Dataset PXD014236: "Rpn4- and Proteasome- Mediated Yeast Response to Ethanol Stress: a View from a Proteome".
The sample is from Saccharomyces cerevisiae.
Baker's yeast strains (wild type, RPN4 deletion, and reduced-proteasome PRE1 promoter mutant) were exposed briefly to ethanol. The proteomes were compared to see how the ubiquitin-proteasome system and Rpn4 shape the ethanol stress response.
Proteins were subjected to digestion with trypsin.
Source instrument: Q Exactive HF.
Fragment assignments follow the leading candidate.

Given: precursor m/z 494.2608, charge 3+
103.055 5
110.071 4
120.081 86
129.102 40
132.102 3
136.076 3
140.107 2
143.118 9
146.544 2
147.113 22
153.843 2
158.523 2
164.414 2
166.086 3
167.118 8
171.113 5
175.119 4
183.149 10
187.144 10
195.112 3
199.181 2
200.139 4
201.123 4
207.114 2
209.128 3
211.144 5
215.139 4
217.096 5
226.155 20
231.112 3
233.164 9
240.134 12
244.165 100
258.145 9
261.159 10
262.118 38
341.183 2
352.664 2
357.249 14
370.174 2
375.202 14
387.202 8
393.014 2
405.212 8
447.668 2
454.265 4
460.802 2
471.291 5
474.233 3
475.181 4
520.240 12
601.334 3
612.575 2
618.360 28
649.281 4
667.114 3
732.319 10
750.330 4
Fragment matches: y1 +K 147.113, y2 +P 244.165, y3 +L 357.249, y4 +N 471.291, y5 +F 618.360, b2 +KE 258.145, b3 +F 405.212, b4 +D 520.240, b5 +E 649.281, b6 +T 750.330, y1-H2O 129.102, y2-H2O 226.155, y4-NH3 454.265, y5-NH3 601.334, b2-H2O 240.134, b3-H2O 387.202, b6-H2O 732.319, int(LP-CO) 183.149, int(TI-CO) 187.144, int(LP) 211.144, int(TI) 215.139, int(IF-CO) 233.164, int(IF) 261.159, int(FN) 262.118, int(IFN) 375.202, immonium F 120.081
Possible identities:
1) KEFDETIFNLPK | 99%
Modifications: none; Theoretical neutral mass: 1479.7609 Da; Share of listed intensity explained: 82%; Bonds covered: 10 of 11; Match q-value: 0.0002; Protein match: Fatty acid synthase subunit beta (FAS1, P07149); Protein's organism: Saccharomyces cerevisiae; Order not fixed by the main ion series: K1-E2